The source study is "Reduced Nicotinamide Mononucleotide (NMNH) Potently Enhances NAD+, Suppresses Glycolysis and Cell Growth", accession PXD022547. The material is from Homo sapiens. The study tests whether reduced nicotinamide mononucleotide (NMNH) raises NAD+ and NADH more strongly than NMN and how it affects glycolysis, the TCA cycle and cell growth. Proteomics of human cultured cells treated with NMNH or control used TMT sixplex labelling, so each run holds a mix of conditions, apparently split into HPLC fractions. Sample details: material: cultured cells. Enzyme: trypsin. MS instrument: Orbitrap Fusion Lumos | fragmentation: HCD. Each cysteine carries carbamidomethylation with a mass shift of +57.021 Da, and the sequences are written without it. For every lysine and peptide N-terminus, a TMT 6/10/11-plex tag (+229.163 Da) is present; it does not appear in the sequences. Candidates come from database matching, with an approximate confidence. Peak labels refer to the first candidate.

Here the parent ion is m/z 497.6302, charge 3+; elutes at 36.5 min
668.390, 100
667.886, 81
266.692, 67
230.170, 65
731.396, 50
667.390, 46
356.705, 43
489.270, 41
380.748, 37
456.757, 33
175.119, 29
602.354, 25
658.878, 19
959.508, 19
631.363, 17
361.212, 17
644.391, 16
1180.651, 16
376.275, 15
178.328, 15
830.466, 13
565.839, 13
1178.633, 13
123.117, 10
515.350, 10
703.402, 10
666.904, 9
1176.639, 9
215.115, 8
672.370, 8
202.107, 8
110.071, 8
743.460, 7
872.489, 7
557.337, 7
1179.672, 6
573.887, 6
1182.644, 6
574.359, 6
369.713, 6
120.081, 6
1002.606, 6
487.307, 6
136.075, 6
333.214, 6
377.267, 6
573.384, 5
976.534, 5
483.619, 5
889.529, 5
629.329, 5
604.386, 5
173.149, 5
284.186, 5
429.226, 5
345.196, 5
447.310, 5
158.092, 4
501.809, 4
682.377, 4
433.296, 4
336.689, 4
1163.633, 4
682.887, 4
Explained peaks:
- 158.092: y1-NH3
- 175.119: y1
- 230.170: intact tag
- 266.692: y2++
- 333.214: a1
- 361.212: b1
- 380.748: y4++
- 489.270: b2
- 501.809: y6++
- 515.350: y2-NH3
- 565.839: y7++
- 574.359: a3
- 602.354: b3
- 644.391: y3-NH3
- 658.878: b7++
- 703.402: a4
- 731.396: b4
- 743.460: y4-NH3
- 830.466: b5
- 889.529: y5
- 959.508: b6
- 1002.606: y6
Rank 1: MQLEVEKR
P(correct): 99%
PTMs: only the fixed ones | Elemental formula: C59[13C]8H117N15[15N]2O18S | Precursor mass error: -0.3 ppm | Share of listed intensity explained: 45% | Source protein: Myocardin-related transcription factor B (MRTFB, Q9ULH7) | Protein's organism: Homo sapiens | Residues whose order the peaks leave open: none